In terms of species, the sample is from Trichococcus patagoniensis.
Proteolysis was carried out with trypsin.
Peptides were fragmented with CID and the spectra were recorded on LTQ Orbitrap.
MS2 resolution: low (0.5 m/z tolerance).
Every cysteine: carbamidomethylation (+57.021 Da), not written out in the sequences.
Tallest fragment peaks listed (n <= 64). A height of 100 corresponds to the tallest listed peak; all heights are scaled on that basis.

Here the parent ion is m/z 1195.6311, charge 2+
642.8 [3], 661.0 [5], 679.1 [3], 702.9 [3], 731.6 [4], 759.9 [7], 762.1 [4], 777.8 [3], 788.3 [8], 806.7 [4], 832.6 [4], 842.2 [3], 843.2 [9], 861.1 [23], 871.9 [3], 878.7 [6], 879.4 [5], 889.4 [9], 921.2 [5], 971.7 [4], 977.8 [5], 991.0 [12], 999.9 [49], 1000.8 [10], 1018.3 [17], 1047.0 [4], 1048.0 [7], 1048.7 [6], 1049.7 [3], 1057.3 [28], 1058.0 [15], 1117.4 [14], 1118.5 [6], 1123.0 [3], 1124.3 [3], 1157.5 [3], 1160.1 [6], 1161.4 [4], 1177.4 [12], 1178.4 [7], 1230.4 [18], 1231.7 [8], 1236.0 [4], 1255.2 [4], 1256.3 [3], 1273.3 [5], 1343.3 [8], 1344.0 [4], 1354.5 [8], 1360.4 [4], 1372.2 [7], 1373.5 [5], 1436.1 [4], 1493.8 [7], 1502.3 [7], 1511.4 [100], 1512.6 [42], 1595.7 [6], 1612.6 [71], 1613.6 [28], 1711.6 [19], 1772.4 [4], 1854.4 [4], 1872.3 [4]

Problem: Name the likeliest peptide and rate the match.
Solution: FEDGTEVTPALLVETGIVKDEK
Reliability: 0.99
Not ruled out: none

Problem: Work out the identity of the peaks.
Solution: 1511.4 -> y14; 1612.6 -> y15; 999.9 -> y19^2; 1512.6 -> y14 13C; 1613.6 -> y15 13C; 1057.3 -> y20^2; 861.1 -> b8-H2O; 1711.6 -> y16; 1230.4 -> y11; 1018.3 -> y9; 1117.4 -> y10; 991.0 -> y19-H2O^2; 889.4 -> y8; 788.3 -> y7; 1354.5 -> b13-H2O; 1595.7 -> y15-NH3; 1160.1 -> b11; 1118.5 -> y10 13C; 1273.3 -> b12; 661.0 -> b6-H2O; 1047.0 -> b10; 806.7 -> y15^2; 679.1 -> b6

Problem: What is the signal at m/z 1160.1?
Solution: Ion b11 is the peak at m/z 1160.1: the first 11 residues (FEDGTEVTPAL), charge 1+.

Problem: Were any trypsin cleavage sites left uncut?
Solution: Count: 1. Location: after K19.